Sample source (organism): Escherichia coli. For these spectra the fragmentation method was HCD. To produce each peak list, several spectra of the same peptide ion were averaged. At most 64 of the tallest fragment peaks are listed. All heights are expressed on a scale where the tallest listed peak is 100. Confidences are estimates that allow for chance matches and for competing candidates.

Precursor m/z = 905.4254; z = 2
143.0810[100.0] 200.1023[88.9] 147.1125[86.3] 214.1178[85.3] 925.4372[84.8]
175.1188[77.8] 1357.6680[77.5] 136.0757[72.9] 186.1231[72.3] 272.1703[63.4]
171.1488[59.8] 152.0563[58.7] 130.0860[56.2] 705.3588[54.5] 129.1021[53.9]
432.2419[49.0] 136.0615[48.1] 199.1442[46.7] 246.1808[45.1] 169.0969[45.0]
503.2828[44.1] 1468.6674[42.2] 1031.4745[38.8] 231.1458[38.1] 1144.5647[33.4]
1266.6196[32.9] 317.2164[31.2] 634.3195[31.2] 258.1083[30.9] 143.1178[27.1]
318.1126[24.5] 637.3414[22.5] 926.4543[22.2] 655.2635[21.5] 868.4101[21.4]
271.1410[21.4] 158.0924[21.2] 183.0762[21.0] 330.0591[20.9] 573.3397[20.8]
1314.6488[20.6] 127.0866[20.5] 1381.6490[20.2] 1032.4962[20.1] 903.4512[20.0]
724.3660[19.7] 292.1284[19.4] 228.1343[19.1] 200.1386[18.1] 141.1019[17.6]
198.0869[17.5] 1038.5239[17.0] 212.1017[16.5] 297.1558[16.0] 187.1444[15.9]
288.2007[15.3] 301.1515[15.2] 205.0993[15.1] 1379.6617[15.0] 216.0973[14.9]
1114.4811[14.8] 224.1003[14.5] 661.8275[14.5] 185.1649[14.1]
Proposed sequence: AAAQSDGGNLGYAMADAVK [0.99]
Modifications: none | Formula: C75H120N22O28S | Bonds covered: 15 of 18 | Stretches of unproven order: G7-N9
Fragment annotation: 143.0810 [b2] | 200.1023 [int AQ] | 147.1125 [y1] | 214.1178 [b3] | 925.4372 [y9] | 136.0757 [Y immonium] | 186.1231 [a3] | 130.0860 [y1-17] | 705.3588 [y7] | 129.1021 [y1-18] | 432.2419 [y4] | 246.1808 [y2] | 503.2828 [y5] | 1468.6674 [y15] | 1266.6196 [y13] | 317.2164 [y3] | 634.3195 [y6] | 258.1083 [int ADA] | 318.1126 [int MAD] | 926.4543 [y9 13C] | 868.4101 [y8] | 271.1410 [int AAQ] | 1381.6490 [y14] | 292.1284 [int GYA] | 228.1343 [int NL] | 200.1386 [int NL-28] | 198.0869 [int QS-18] | 1038.5239 [y10] | 216.0973 [int QS]